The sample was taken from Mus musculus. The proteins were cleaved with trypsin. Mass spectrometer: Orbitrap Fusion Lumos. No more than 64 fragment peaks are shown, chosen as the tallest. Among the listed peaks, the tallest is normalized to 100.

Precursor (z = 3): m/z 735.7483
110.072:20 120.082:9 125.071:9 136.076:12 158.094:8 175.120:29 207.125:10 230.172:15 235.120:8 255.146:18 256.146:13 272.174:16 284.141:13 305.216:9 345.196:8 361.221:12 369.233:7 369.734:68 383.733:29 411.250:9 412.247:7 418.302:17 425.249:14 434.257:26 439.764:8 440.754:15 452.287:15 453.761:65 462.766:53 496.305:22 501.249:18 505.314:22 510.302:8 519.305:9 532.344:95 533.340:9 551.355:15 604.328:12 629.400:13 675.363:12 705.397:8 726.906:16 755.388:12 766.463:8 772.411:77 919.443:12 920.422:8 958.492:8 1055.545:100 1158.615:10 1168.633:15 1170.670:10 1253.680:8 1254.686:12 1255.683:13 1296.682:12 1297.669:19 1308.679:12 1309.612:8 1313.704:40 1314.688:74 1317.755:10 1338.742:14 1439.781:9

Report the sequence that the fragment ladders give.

The precursor is at m/z 735.7483, its charge is 3+, and its neutral mass is 2204.223 Da.

y ladder as read from the C-terminus, with water plus a proton (19.018) as the base:
y1 175.120: +156.102 = R
y2 272.174: +97.054 = P
y? 604.328: +332.154 = a gap (residues unknown)
y? 675.363: +71.035 = A
y? 772.411: +97.048 = P
y? 958.492: +186.081 = W
y? 1055.545: +97.053 = P
y? 1168.633: +113.088 = L/I
y? 1338.742: +170.109 = a gap (could be A + V, or G + L/I, in either order)
y? 1439.781: +101.039 = T
From the last y ion up to MH+: 765.45 = a gap (residues unknown)

For the b series, read from the N-terminus and start from a proton (1.007):
b1 418.302: +417.295 = L/I with the terminal +304.21
b2 532.344: +114.042 = N
b3 629.400: +97.056 = P
b4 766.463: +137.063 = H

Combined: (tmtpro)-LNPHT<170.109>LPWPA<332.154>PR. These steps give only the mass of each gap. Mass does not tell L from I, so L stands for either.

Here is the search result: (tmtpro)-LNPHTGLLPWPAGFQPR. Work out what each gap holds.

170.109 Da is GL, whose residues add up to 170.106.
332.154 Da is GFQ, whose residues add up to 332.148.
Total: 2204.218 Da calculated, 2204.223 Da from the precursor.

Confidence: 0.99
Labelled peaks: [(110.072, "H immonium"), (120.082, "F immonium"), (158.094, "y1-NH3"), (175.120, "y1"), (207.125, "PH-CO internal"), (235.120, "PH internal"), (255.146, "y2-NH3"), (256.146, "PW-CO internal"), (272.174, "y2"), (284.141, "PW internal"), (305.216, "cleaved tag"), (383.733, "b4(2+)"), (418.302, "b1"), (425.249, "b5-H2O(2+)"), (434.257, "b5(2+)"), (453.761, "b6-H2O(2+)"), (462.766, "b6(2+)"), (501.249, "PAGFQ internal"), (510.302, "b7-H2O(2+)"), (519.305, "b7(2+)"), (532.344, "b2"), (604.328, "y5"), (629.400, "b3"), (675.363, "y6"), (755.388, "y7-NH3"), (766.463, "b4"), (772.411, "y7"), (958.492, "y8"), (1055.545, "y9"), (1168.633, "y10"), (1338.742, "y12"), (1439.781, "y13")]